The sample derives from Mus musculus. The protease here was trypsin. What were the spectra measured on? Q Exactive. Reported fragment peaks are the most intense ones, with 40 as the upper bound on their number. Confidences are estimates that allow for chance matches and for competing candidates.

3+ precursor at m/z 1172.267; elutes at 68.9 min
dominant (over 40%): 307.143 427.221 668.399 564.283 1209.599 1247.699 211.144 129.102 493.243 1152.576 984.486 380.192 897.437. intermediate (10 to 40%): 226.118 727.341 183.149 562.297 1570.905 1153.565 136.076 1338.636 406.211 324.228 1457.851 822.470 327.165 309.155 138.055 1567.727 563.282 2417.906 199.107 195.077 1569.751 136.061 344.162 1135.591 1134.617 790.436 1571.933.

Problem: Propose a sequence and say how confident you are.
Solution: KLPLTDPGPQSLPLLLS(ph)PTQEGPASGLYASVC(cam)K (prob. 0.95)

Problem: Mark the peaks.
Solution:
| m/z | ion |
|---|---|
| 129.102 | y1-H2O |
| 136.076 | immonium Y |
| 183.149 | LP-CO internal |
| 199.107 | PT internal |
| 211.144 | LP internal |
| 226.118 | PQ internal |
| 307.143 | y2 |
| 309.155 | PTQ-H2O internal |
| 324.228 | LPL internal |
| 327.165 | PTQ internal |
| 380.192 | PGPQ internal |
| 406.211 | y3 |
| 427.221 | PLTD internal |
| 493.243 | y4 |
| 564.283 | y5 |
| 668.399 | b6 |
| 727.341 | y6 |
| 822.470 | b8 |
| 897.437 | y8 |
| 984.486 | y9 |
| 1134.617 | b11 |
| 1152.576 | y11 |
| 1209.599 | y12 |
| 1247.699 | b12 |
| 1338.636 | y13 |
| 1457.851 | b14 |
| 1567.727 | y15 |
| 1570.905 | b15 |

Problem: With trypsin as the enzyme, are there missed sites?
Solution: Cleavage was missed after K1, for a total of 1.